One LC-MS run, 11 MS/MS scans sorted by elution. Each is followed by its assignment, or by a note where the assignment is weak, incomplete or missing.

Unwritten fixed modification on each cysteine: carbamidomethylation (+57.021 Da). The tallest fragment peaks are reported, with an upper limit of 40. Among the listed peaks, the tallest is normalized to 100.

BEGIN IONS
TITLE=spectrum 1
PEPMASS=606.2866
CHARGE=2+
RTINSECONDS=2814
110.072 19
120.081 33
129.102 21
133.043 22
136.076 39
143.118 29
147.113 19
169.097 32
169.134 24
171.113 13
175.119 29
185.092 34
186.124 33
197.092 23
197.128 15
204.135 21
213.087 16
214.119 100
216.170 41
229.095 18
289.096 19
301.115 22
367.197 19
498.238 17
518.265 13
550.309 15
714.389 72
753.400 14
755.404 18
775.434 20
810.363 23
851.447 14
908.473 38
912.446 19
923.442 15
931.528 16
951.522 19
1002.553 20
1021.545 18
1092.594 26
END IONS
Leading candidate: DPSSN[+0.9840]IVMYGK 0.85
Formula: C52H82N12O19S | Matched intensity: 23% | From protein: EP1 (Lypd8l, Q6YI28) | Residues: 160-170 | Organism: Mus musculus
Fragment ions:
129.102: y1-H2O
136.076: imm Y
147.113: y1
185.092: a2
186.124: y2-H2O
204.135: y2
213.087: b2
367.197: y3
498.238: y4
912.446: y8

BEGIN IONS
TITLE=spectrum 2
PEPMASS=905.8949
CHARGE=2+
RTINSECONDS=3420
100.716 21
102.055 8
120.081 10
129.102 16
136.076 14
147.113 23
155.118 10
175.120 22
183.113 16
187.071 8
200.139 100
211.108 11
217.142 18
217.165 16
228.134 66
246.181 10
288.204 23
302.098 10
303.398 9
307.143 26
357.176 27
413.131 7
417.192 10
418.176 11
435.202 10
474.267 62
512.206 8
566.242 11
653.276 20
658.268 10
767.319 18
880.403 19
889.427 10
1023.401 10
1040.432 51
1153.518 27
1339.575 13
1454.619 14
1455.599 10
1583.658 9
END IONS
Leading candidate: NLEDGEICLNSMQCK 0.99
Formula: C71H119N21O28S3 | Matched intensity: 67% | From protein: Colipase (Clps, Q9CQC2) | Residues: 28-42 | Organism: Mus musculus
Fragment ions:
102.055: imm E
129.102: y1-H2O
147.113: y1
187.071: int GE
200.139: a2
211.108: b2-NH3
228.134: b2
302.098: int EDG
307.143: y2
357.176: b3
417.192: y3-H2O
418.176: y3-NH3
435.202: y3
566.242: y4
653.276: y5
658.268: b6
767.319: y6
880.403: y7
1023.401: y8-NH3
1040.432: y8
1153.518: y9
1339.575: y11
1454.619: y12
1583.658: y13

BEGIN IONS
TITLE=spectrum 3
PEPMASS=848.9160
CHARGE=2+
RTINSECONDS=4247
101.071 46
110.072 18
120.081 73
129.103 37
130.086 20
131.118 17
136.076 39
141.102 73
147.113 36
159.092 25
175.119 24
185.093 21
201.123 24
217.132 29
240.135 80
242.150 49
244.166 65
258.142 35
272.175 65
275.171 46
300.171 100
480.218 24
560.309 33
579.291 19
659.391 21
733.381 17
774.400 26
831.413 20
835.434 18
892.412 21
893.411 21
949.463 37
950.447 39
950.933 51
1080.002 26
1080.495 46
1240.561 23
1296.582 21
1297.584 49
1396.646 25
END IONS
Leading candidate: QTGFSNLGADN[+0.9840]SIFPK 0.50
Fragment ions:
101.071: a1
120.081: imm F
129.103: y1-H2O
130.086: y1-NH3
147.113: y1
244.166: y2
949.463: y9

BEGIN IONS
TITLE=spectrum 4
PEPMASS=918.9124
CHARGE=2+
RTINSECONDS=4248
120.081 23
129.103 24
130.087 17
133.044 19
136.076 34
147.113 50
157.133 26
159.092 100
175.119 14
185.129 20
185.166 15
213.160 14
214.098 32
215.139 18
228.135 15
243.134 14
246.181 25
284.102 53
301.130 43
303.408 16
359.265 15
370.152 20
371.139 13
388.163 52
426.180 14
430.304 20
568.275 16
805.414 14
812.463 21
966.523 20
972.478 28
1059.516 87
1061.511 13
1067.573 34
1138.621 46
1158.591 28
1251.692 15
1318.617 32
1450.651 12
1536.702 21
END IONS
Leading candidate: WNSMCVSCGN[-17.0265]DIALVK 0.70
Fragment ions:
129.103: y1-H2O
130.087: y1-NH3
133.044: imm C(cam)
147.113: y1
157.133: int IA-CO
159.092: imm W
185.129: int IA
185.166: int LV-CO
213.160: int LV
246.181: y2
284.102: b2-NH3
301.130: b2
359.265: y3
370.152: b3-H2O
371.139: b3-NH3
388.163: b3
430.304: y4
972.478: y9
1059.516: y10
1158.591: y11
1318.617: y12
1536.702: y14

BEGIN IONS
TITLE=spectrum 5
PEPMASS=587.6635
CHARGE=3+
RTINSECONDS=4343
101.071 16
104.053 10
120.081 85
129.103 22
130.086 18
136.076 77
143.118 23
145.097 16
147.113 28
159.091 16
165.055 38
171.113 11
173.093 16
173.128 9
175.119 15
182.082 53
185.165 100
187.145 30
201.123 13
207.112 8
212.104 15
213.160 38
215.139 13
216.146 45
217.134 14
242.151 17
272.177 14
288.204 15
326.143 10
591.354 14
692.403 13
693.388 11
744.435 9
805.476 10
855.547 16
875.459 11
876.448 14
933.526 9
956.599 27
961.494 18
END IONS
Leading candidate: VILRPYLTPNNQGLY 0.85
Formula: C82H129N21O22 | Matched intensity: 36% | From protein: Aminopeptidase N (Anpep, P97449) | Residues: 87-101 | Organism: Mus musculus
Fragment ions:
101.071: imm Q
136.076: imm Y
182.082: y1
185.165: a2
213.160: b2
326.143: int PNN
855.547: b7
956.599: b8

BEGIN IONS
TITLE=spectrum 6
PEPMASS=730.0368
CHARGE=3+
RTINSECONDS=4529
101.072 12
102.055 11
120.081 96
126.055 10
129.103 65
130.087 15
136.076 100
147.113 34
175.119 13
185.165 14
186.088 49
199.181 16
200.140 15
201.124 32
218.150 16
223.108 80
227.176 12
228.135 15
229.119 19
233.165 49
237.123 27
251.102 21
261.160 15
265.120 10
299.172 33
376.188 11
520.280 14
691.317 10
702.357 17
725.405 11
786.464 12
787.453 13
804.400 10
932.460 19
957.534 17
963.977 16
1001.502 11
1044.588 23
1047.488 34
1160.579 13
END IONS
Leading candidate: SYDYKLPENYEELNALVK 0.60
Fragment ions:
102.055: imm E
129.103: y1-H2O
130.087: y1-NH3
136.076: imm Y
147.113: y1
223.108: a2
251.102: b2
299.172: int LNA
520.280: int DYKL
786.464: y7

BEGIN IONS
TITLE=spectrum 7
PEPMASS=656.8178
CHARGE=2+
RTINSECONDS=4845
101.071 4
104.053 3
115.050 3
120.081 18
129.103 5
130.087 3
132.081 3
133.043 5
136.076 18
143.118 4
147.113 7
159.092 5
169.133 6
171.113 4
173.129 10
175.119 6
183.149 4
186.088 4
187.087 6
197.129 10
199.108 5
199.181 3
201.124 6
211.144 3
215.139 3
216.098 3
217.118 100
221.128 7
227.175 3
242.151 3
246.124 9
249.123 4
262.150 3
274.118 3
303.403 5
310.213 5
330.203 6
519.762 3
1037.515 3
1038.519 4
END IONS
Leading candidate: TFCSSGFPVLPT 0.45
Fragment ions:
120.081: imm F
133.043: imm C(cam)
169.133: int PV-CO
183.149: int LP-CO
197.129: int PV
199.108: y2-H2O
211.144: int LP
217.118: y2
221.128: a2
249.123: b2
310.213: int PVL
330.203: y3

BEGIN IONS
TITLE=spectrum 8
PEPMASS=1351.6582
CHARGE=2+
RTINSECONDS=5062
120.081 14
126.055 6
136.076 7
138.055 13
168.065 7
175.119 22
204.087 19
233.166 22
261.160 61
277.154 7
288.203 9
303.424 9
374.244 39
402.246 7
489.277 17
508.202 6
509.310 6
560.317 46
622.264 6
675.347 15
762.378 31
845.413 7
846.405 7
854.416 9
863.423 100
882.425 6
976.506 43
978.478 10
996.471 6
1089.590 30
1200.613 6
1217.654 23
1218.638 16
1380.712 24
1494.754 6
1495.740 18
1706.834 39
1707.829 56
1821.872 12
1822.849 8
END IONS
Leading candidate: FLLYTN[+0.9840]ENPDNYQLITSDASNIR 0.55 or FLLYTNENPDN[+0.9840]YQLITSDASNIR 0.20 or FLLYTNEN[+0.9840]PDNYQLITSDASNIR 0.20
Same sequence; the site is what is uncertain.
Fragment ions, assuming the first:
120.081: imm F
136.076: imm Y
175.119: y1
233.166: a2
261.160: b2
277.154: int LY
288.203: y2
374.244: b3
402.246: y3
489.277: y4
560.317: y5
675.347: y6
762.378: y7
845.413: y8-H2O
863.423: y8
882.425: b7
976.506: y9
996.471: b8
1089.590: y10
1200.613: y11-NH3
1217.654: y11
1380.712: y12
1494.754: y13
1706.834: y15
1707.829: y15 isotope
1821.872: b15-H2O
1822.849: b15-NH3

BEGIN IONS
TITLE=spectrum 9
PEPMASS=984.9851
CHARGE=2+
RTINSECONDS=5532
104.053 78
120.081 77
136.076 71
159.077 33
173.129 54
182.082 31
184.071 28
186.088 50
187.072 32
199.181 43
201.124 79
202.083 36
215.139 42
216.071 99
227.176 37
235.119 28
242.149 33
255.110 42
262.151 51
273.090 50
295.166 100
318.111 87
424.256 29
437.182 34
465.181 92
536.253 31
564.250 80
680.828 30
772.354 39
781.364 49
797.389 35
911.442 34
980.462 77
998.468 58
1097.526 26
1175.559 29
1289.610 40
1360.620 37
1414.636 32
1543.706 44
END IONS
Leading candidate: SIIGAITN[+0.9840]TNYGICLDSR 0.20 or SIIGAITNTN[+0.9840]YGICLDSR 0.15
Same sequence; the site is what is uncertain.
Fragment ions, assuming the first:
136.076: imm Y
173.129: a2
201.124: b2
262.151: y2
424.256: b5-H2O
1097.526: y9
1414.636: y12

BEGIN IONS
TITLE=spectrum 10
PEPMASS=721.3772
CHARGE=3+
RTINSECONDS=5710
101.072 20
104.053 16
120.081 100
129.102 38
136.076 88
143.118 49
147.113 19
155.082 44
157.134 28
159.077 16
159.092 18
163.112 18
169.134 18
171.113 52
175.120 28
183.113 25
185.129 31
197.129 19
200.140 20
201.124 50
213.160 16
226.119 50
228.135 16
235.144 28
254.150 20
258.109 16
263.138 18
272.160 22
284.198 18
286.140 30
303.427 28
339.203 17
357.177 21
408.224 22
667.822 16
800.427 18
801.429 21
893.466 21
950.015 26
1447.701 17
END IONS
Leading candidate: VADALANAAGHLDDLPGALSALS 0.90
Formula: C93H152N26O33 | Matched intensity: 30%
Fragment ions:
143.118: a2
171.113: b2
201.124: y2-H2O
226.119: int PGA
258.109: int ADA
272.160: y3-H2O
286.140: b3
339.203: int LPGA
357.177: b4
667.822: b14++
893.466: b19++

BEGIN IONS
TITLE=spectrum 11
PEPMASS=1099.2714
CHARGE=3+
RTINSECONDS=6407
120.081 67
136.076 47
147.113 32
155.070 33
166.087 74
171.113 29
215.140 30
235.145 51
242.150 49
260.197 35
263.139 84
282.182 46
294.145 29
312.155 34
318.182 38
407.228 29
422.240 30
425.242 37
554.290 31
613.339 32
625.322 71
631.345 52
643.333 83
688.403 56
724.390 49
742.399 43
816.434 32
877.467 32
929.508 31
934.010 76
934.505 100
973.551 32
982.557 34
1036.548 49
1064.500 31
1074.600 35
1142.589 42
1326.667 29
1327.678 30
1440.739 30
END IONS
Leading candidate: no confident match

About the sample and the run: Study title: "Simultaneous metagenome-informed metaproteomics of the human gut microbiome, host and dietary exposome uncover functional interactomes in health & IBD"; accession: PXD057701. Species in the dataset: Homo sapiens and Mus musculus. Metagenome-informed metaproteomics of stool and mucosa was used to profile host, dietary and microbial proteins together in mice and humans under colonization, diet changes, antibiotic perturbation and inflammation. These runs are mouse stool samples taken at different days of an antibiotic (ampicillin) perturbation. Stool lysed in 5% SDS, S-trap tryptic digestion, Oasis HLB cleanup; nanoUPLC HSS T3 C18, 155 min gradient; Q Exactive HF-X data-dependent Top10 label-free acquisition. Peptides were produced with trypsin as the protease. Frag. method: HCD.